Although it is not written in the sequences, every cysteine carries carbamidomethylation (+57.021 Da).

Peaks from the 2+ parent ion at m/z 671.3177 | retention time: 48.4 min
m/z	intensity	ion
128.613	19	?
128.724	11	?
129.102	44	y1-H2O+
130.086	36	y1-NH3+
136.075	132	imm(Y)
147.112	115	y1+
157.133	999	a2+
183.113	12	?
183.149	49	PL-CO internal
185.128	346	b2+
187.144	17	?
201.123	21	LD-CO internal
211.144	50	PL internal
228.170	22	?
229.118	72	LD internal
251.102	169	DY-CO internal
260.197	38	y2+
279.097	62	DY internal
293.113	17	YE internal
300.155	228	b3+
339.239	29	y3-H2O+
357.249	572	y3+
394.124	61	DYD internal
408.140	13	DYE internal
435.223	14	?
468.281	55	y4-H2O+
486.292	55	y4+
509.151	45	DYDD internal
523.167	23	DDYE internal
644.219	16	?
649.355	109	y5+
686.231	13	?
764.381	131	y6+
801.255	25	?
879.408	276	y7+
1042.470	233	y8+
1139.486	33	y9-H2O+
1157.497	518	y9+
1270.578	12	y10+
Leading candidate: ALDYDDYEPLK
Estimated probability: 99%
Modified residues: none | Monoisotopic mass: 1340.6136 Da | Mass error: +5.4 ppm | Explained intensity: 97% | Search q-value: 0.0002 | Protein: BnaC04g15710D protein (BnaC04g15710D, A0A078FTS7) | Protein's organism: Brassica napus | Order taken from the database: none

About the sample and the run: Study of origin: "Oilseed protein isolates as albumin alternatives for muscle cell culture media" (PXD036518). Recorded for this sample: organism: Brassica napus; material: rapeseed protein isolate; extract: alkaline extraction, acid precipitation, soluble at pH 7.2, ultrafiltration 3 kDa. The peptides result from digestion with trypsin. Run on Orbitrap Exploris 480, fragmented with HCD.